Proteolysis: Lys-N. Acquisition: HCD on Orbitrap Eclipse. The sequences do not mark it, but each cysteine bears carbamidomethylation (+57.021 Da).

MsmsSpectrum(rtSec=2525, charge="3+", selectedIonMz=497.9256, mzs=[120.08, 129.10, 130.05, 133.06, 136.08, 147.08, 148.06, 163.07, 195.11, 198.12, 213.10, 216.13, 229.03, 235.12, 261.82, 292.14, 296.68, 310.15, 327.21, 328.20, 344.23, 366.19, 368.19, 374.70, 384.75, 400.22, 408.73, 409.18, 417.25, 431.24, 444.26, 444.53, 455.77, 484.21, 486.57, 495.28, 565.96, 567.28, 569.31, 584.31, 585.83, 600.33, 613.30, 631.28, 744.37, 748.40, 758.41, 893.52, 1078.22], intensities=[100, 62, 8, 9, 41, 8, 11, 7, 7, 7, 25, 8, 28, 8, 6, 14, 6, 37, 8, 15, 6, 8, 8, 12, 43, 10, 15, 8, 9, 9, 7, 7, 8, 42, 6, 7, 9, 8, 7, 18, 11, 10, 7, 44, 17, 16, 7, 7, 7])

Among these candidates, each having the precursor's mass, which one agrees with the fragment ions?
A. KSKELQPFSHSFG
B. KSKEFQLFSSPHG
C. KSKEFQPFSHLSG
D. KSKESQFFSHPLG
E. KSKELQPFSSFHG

B, i.e. KSKEFQLFSSPHG. Matching b and y ions: 2 for A, 10 for B, 6 for C, 2 for D and 3 for E.

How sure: very strong
Annotation:
213.10  y2
310.15  y3
484.21  y5
631.28  y6
744.37  y7
216.13  b2
344.23  b3
748.40  b6
374.70  b6++
431.24  b7++
292.14  y3-H2O
198.12  b2-H2O
327.21  b3-NH3
366.19  b6-NH3++
120.08  immonium F